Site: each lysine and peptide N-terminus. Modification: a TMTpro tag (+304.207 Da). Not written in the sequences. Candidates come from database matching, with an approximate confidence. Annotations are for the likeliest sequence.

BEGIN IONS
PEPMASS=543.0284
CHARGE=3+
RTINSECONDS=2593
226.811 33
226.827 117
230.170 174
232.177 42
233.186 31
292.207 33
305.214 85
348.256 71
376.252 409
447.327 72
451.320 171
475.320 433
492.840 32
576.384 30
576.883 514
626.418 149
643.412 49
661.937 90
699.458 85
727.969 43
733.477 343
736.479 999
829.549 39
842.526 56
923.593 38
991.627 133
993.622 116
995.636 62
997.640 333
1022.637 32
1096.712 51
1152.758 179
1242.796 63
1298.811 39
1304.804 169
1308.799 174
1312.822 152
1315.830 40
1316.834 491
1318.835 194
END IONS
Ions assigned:
cleaved tag 305.214
a1 348.256
b1 376.252
a2 447.327
y1 451.320
b2 475.320
y3^2 492.840
y5^2 576.883
y6^2 626.418
b4 643.412
y5 1152.758
Putative peptide: AVPATKK
Confidence in the match: high, 98%
Mods: only the fixed ones | Theoretical neutral mass: 1626.0650 Da | Observed mass: 1626.063 Da | Order not fixed by the main ion series: P3-A4, T5-K6

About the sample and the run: Cleaved with trypsin. Which instrument? Orbitrap Fusion Lumos.